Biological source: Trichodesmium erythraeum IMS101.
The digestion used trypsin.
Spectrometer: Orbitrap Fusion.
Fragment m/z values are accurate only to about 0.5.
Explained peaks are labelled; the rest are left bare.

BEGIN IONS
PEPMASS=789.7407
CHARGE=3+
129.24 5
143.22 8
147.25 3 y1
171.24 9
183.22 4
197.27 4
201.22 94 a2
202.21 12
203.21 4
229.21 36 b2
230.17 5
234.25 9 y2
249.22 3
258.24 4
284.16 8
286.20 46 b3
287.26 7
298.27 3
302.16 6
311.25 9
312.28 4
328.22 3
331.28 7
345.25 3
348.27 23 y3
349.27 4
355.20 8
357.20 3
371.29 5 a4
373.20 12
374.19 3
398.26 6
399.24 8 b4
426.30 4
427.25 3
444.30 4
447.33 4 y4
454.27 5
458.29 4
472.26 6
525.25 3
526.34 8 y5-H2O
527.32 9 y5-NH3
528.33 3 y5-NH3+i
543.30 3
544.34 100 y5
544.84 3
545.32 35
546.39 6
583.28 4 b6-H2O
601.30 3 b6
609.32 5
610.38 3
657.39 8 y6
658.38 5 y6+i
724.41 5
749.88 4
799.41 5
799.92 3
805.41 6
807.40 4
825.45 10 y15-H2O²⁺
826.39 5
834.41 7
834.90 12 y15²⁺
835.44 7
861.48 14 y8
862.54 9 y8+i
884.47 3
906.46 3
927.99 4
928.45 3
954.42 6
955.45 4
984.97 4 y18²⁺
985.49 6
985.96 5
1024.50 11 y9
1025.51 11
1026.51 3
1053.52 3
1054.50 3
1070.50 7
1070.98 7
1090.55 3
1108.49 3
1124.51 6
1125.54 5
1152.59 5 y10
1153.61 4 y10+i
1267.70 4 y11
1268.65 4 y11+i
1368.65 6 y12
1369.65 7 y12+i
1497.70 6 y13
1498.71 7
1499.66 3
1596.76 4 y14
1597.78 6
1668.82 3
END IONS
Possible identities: {"DLGLDSVAVETDKYGFIPVNSK": "very high"}
PTMs: none; Cleavages seen: 18 of 21; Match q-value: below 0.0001; Measured neutral mass: 2366.200 Da